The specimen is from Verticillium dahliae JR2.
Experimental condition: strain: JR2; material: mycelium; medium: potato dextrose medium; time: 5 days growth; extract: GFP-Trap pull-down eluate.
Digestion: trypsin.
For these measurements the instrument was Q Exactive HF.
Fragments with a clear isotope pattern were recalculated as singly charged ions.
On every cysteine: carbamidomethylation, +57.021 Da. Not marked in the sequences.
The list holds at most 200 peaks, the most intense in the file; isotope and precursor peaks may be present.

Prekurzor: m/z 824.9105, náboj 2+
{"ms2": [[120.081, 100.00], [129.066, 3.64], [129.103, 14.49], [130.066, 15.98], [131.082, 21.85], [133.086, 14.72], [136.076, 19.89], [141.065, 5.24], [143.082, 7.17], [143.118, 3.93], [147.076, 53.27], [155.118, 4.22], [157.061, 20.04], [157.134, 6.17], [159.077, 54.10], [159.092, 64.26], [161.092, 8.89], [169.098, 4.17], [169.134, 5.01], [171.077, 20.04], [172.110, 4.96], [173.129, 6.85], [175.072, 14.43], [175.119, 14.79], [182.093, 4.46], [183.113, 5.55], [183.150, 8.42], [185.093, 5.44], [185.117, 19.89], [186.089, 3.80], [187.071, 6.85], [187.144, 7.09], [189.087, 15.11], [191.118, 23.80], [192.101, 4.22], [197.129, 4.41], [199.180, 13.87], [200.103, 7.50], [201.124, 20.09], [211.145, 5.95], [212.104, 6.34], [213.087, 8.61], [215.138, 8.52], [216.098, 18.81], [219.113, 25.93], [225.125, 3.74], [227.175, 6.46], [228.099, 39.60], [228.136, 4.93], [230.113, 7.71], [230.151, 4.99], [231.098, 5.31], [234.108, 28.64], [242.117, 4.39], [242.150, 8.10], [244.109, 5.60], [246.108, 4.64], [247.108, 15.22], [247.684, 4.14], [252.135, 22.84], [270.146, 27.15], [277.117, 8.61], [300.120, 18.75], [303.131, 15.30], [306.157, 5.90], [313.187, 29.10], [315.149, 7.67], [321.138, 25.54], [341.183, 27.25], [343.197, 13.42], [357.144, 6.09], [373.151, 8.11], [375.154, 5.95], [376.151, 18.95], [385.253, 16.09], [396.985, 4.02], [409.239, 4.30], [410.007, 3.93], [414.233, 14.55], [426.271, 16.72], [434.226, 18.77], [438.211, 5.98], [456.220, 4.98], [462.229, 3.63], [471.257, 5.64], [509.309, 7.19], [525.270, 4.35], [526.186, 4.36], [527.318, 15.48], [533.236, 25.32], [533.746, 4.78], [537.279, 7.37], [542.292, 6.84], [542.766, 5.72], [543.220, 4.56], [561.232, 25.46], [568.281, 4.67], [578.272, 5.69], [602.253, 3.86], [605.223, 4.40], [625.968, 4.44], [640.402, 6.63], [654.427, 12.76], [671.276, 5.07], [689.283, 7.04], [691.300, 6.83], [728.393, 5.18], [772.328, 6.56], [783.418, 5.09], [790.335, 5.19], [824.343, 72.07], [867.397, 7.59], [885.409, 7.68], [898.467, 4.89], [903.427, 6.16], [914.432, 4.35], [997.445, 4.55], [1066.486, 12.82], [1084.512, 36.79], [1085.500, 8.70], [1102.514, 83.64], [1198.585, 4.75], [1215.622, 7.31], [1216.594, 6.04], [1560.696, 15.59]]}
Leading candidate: STEGWQTLQAILSSAG (99%)
PTMs: none
Elemental formula: C71H113N19O26
Monoisotopic mass: 1647.8104 Da
Share of listed intensity explained: 40%
Cleavages seen: 11 of 15
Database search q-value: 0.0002
Precursor neutral mass: 1647.806 Da
Residues whose order the peaks leave open: S1-T2, E3-G4, Q9-A10, A15-G16
Fragment ions:
y2-18 129.066
y2 147.076
imm W 159.092
a2 161.092
b2-18 171.077
b2 189.087
y3-18 216.098
internal SSA-18 228.099
y3 234.108
internal SSA 246.108
b3-18 300.120
y4-18 303.131
internal LQA 313.187
y4 321.138
internal QTL 343.197
b4-18 357.144
internal EGW 373.151
b4 375.154
internal TLQA 414.233
internal LQAI 426.271
y5 434.226
internal QTLQ 471.257
a5 533.236
b5-18 543.220
b5 561.232
b6-18 671.276
b6 689.283
y8-18 728.393
b7-18 772.328
b7 790.335
b8-18 885.409
b8 903.427
b10-18 1084.512
b10-17 1085.500
b10 1102.514
b11-17 1198.585
b11 1215.622